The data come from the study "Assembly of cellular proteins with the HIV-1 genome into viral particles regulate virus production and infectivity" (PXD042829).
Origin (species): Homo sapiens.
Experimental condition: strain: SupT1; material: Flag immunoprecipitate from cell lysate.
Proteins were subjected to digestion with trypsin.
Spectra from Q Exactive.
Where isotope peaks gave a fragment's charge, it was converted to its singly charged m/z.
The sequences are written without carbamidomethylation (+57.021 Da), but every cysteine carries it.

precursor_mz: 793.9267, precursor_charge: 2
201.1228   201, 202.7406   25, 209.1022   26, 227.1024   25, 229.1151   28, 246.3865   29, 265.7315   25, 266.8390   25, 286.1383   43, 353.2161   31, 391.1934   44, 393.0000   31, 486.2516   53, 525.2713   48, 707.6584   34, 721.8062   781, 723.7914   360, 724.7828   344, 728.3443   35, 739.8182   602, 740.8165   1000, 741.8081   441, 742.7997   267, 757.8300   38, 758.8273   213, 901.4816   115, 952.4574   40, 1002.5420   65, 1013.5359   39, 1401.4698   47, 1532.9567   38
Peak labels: 201.1228: a_2, 229.1151: b_2, 486.2516: b_4, 901.4816: y_8, 952.4574: b_9-NH3, 1002.5420: y_9
Likeliest peptide: DLKEVTPEGLQMVK (confidence 90%)
Mods: none
Molecular formula: C69H119N17O23S
Monoisotopic mass: 1585.8385 Da
Backbone bonds with an ion: 4 of 13
Species: Homo sapiens
Observed mass: 1585.839 Da